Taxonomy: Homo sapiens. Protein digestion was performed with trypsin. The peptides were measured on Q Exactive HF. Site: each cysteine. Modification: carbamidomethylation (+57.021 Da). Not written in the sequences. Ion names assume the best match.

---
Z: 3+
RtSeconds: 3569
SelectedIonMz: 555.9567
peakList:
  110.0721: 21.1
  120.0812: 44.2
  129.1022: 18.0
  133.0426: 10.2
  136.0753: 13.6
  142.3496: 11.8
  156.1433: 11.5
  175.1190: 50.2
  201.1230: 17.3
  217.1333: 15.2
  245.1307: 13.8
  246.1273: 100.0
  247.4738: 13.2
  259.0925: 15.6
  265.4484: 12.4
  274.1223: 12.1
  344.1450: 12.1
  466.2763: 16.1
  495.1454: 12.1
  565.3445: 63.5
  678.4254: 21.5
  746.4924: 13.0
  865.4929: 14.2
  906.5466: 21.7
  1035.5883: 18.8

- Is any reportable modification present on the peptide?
  Nope.

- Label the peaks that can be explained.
  175.1190 y1 +R, 466.2763 y3 +KY, 565.3445 y4 +V, 678.4254 y5 +I, 906.5466 y7 +DL, 1035.5883 y8 +E, 274.1223 b2 +CL, 133.0426 a1, 246.1273 a2, 259.0925 internal-EE, 344.1450 internal-VED, 136.0753 imm Y

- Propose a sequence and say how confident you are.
  CLEEVEDLIVKYR (firm, 99%)

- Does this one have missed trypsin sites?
  Number missed: 1, directly after K11.

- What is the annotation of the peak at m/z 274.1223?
  m/z 274.1223 is labelled b2, which refers to the first 2 residues (CL), charge 1+.